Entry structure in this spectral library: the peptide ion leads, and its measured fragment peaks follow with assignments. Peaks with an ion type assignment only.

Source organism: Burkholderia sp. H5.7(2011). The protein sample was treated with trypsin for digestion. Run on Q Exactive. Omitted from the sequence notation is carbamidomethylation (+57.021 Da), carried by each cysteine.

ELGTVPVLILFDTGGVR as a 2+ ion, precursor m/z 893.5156
131.082 [0.037](internal GT-28)  141.066 [0.042](internal GT-18)  159.077 [0.016](internal GT)  169.134 [0.075](internal VP-28)  175.119 [0.058](y1)  197.129 [0.103](internal VP)
201.124 [0.034](internal TV)  215.140 [0.070](a2)  225.124 [0.046](b2-18)  243.134 [0.050](b2)  282.146 [0.015](b3-18)  300.158 [0.030](b3)
310.213 [0.074](internal PVL)  355.199 [0.031](internal GTVP)  383.192 [0.244](b4-18)  401.207 [0.072](b4)  423.297 [0.036](internal PVLI)  482.264 [0.113](b5-18)
489.281 [0.128](y5)  500.270 [0.017](b5)  604.304 [0.048](y6)  643.877 [0.014](y12^2+)  751.375 [0.089](y7)  864.461 [0.149](y8)
977.541 [0.124](y9)  1090.629 [0.128](y10)  1189.714 [0.026](y11)  1269.710 [0.012](y12-17)  1286.751 [1.000](y12)  1385.793 [0.057](y13)
1543.862 [0.014](y15)
Confidence: 99%

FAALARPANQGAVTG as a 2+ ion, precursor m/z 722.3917
101.071 [0.047](imm(Q))  120.081 [0.553](imm(F))  159.077 [0.060](y2-18)  169.099 [0.047](internal PA)  173.129 [0.050](internal VT-28)  177.087 [0.574](y2)
183.113 [0.263](internal VT-18)  191.118 [0.365](a2)  201.123 [0.336](internal VT)  219.112 [0.678](b2)  276.156 [0.151](y3)  290.150 [0.537](b3)
375.239 [0.074](a4)  403.235 [0.060](b4)  412.270 [0.048](internal ALAR)  474.275 [0.051](b5)  520.790 [0.062](b10^2+)  540.785 [0.202](b11-17^2+)
549.296 [0.730](b11^2+)  576.302 [0.079](b12-17^2+)  584.813 [0.476](b12^2+)  630.372 [0.499](b6)  634.351 [0.060](b13^2+)  814.411 [0.055](y9)
912.499 [0.209](b9)  970.505 [0.161](y10)  1012.576 [0.076](a10)  1040.554 [0.081](b10)  1041.539 [0.254](y11)  1097.587 [0.214](b11)
1140.627 [0.302](a12)  1168.625 [1.000](b12)  1225.666 [0.092](y13)  1239.704 [0.292](a13)  1267.690 [0.293](b13)
Confidence: 99%

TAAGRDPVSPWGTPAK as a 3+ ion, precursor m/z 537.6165
129.103 [1.000](y1-18)  130.087 [0.077](y1-17)  145.097 [0.479](a2)  147.113 [0.162](y1)  157.098 [0.045](internal SP-28)  173.093 [0.252](b2)
185.093 [0.036](internal SP)  218.150 [0.035](y2)  244.130 [0.034](b3)  256.146 [0.058](internal PW-28)  284.138 [0.045](internal PW)  286.643 [0.036](b6^2+)
315.203 [0.325](y3)  378.706 [0.269](y7^2+)  400.192 [0.057](internal AGRD)  416.251 [0.055](y4)  422.222 [0.048](y8^2+)  442.209 [0.047](internal PWGT)
455.261 [0.063](y5-18)  473.273 [0.150](y5)  572.278 [0.112](b6)  659.353 [0.191](y6)  669.332 [0.094](b7)  684.361 [0.070](y13^2+)
710.874 [0.064](y14-18^2+)  719.877 [0.321](y14^2+)  738.391 [0.039](y7-18)  740.406 [0.109](a8)  755.395 [0.086](y15^2+)  756.405 [0.273](y7)
768.404 [0.139](b8)  825.430 [0.045](y8-18)  827.438 [0.040](a9)  837.422 [0.116](b9-18)  843.437 [0.172](y8)  855.432 [0.135](b9)
Confidence: 99%

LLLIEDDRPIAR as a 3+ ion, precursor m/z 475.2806
158.093 [0.014](y1-17)  175.119 [0.106](y1)  199.180 [0.516](a2)  227.175 [0.209](b2)  298.186 [0.015](y5-17^2+)  306.700 [0.189](y5^2+)
340.261 [0.011](b3)  364.213 [0.262](y6^2+)  421.726 [0.070](y7^2+)  456.292 [0.070](y4)  486.247 [0.140](y8^2+)  542.789 [0.306](y9^2+)
599.331 [1.000](y10^2+)  655.873 [0.252](y11^2+)  825.414 [0.018](y7-17)  954.462 [0.077](y8-17)
Confidence: 99%